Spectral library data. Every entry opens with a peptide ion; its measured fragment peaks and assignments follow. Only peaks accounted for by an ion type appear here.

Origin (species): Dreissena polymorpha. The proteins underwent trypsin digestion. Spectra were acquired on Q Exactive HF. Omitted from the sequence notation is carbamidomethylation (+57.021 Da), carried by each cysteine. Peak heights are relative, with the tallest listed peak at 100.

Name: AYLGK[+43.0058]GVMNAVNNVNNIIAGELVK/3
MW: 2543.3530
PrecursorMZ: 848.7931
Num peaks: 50
186.087 4 internal-NA
186.123 13 internal-VN-28
200.139 4 internal-NI-28
201.098 6 internal-NN-28
207.113 64 a2
214.119 10 internal-VN
228.135 4 internal-NI
229.093 37 internal-NN
235.108 70 b2
243.134 3 internal-EL
246.091 12 internal-MN
246.181 16 y2
258.108 8 internal-AGE
285.156 9 internal-NAV
300.157 14 internal-GEL
317.127 10 internal-MNA
328.161 21 internal-VNN
342.175 20 internal-NNI
342.215 8 internal-LGK[+43.0058]
348.192 11 b3
359.265 17 y3
371.193 26 internal-IAGE
405.212 7 b4
416.196 7 internal-VMNA
442.204 4 internal-NNVN
488.308 7 y4
524.766 7 b10^2
545.331 49 y5
559.288 13 b5-17
576.314 11 b5
616.371 70 y6
715.378 17 b7-17
729.453 100 y7
732.404 9 b7
842.543 19 y8
846.424 8 b8-17
863.438 4 b8
956.581 27 y9
960.470 7 b9-17
977.496 9 b9
1031.494 15 b10-17
1048.526 27 b10
1053.591 15 y10-17
1070.622 92 y10
1130.576 7 b11-17
1147.590 3 b11
1169.703 17 y11
1283.738 10 y12
1380.750 10 y13-17
1397.767 26 y13
Reliability: probable, 90%